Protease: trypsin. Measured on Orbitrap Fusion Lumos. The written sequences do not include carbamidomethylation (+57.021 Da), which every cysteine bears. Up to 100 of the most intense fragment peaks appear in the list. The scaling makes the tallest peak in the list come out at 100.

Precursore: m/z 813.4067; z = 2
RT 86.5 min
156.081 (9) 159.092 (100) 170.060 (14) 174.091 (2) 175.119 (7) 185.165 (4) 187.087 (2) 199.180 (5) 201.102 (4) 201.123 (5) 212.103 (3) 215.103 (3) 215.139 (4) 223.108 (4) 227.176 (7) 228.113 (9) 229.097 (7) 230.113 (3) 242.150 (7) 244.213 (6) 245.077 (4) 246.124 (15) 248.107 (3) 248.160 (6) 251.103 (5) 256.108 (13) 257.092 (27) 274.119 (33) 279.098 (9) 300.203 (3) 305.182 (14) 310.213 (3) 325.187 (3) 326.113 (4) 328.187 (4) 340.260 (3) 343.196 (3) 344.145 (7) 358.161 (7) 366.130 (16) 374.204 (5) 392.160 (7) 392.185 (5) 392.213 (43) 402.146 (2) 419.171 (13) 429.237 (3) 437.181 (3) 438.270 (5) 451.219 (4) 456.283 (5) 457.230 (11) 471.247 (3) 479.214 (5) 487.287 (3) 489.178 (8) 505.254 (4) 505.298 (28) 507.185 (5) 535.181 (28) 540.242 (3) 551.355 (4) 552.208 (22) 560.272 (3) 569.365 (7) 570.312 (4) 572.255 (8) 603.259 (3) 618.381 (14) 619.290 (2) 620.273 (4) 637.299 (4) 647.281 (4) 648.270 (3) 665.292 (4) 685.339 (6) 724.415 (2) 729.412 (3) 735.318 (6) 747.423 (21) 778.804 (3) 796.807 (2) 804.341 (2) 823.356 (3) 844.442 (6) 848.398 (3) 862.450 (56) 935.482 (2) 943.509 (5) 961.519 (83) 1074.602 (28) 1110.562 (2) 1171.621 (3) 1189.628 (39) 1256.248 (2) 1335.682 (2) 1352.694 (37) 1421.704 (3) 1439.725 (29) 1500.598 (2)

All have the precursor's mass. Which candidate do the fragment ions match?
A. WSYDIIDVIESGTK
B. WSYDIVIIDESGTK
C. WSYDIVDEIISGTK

Option C.

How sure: 0.99
Assignments:
imm. W	159.092
y(9)	961.519
y(8)	862.450
y(4)	392.213
y(11)	1189.628
y(12)	1352.694
b(2)	274.119
y(13)	1439.725
y(5)	505.298
y(10)	1074.602
b(4)	552.208
y(7)	747.423
int SYD	366.130
a(2)	246.124
y(6)	618.381
y(3)	305.182
b(3)-H2O	419.171
b(2)-H2O	256.108
int IVDE	457.230
int YD	279.098
int DEI	358.161
int II	227.176
int VDE	344.145
y(2)	248.160
y(8)-H2O	844.442
int SY	251.103
int IS	201.123
y(9)-H2O	943.509
int SYDI	479.214
int II-CO	199.180
y(4)-H2O	374.204
int SY-CO	223.108
int DIV	328.187
b(5)	665.292
a(5)	637.299
int DE	245.077
b(5)-H2O	647.281
y(7)-H2O	729.412
int DEII	471.247
y(11)-H2O	1171.621
int VD	215.103
b(3)	437.181
y(13)-H2O	1421.704
y(5)-H2O	487.287